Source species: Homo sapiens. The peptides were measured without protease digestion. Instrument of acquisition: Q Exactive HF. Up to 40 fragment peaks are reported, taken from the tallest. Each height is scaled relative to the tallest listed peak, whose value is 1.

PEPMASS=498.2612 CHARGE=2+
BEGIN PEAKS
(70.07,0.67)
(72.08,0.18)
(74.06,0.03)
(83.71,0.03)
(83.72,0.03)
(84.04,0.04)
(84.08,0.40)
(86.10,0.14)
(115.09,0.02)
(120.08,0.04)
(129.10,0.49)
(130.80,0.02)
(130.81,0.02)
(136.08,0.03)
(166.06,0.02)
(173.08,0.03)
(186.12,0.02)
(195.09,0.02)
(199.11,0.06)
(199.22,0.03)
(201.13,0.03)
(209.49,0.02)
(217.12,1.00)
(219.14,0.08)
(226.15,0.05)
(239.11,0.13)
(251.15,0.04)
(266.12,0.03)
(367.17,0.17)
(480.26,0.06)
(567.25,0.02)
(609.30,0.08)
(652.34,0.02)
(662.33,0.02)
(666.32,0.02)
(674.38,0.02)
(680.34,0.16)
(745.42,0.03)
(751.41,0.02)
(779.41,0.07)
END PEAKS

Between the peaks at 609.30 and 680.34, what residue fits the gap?
Subtraction gives 71.04, which matches the residue mass of alanine (A) (71.04).

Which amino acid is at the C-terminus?
Threonine, written T.

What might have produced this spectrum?
#1 THQIEAVPT: confident, 99%

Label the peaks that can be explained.
y2 at 217.12, b2 at 239.11, b3 at 367.17, b4 at 480.26, b5 at 609.30, b6 at 680.34, b7 at 779.41, y2-H2O at 199.11, b6-H2O at 662.33, a1 at 74.06, a6 at 652.34, HQ internal at 266.12, imm P at 70.07, imm V at 72.08, imm E-H2O at 84.04, imm L/I at 86.10

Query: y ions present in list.
y2.

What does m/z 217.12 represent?
The peak at m/z 217.12 belongs to y2, i.e. the last 2 residues (PT), charge 1+.

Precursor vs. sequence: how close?
Using the theoretical m/z of 498.2615, one obtains an error of -0.5 ppm.